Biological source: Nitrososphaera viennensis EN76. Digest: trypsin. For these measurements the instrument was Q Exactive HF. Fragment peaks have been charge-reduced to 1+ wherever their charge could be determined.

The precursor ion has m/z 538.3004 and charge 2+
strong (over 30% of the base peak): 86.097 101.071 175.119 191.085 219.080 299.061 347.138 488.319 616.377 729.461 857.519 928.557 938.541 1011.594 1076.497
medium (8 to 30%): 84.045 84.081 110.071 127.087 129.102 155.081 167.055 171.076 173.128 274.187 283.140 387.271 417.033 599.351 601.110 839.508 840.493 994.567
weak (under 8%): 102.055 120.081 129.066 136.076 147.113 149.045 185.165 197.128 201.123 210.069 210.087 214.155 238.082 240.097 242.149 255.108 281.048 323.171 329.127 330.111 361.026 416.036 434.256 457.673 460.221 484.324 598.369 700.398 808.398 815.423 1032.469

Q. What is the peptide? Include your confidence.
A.
- M[+15.9949]AQIQTLVR: 0.99

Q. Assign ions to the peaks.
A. immonium Q-NH3 84.045 | immonium L/I 86.097 | immonium Q 101.071 | b2-CH4SO+ 155.081 | y1+ 175.119 | a2+ 191.085 | internal QI-CO 214.155 | b2+ 219.080 | internal QI 242.149 | y2+ 274.187 | b3-CH4SO+ 283.140 | b3-H2O+ 329.127 | b3-NH3+ 330.111 | b3+ 347.138 | y3+ 387.271 | b4+ 460.221 | y4+ 488.319 | y5-H2O+ 598.369 | y5-NH3+ 599.351 | y5+ 616.377 | y6+ 729.461 | y7-H2O+ 839.508 | y7-NH3+ 840.493 | y7+ 857.519 | y8+ 928.557

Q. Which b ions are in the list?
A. b2, b3 and b4.

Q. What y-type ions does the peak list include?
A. y1, y2, y3, y4, y5, y6, y7 and y8.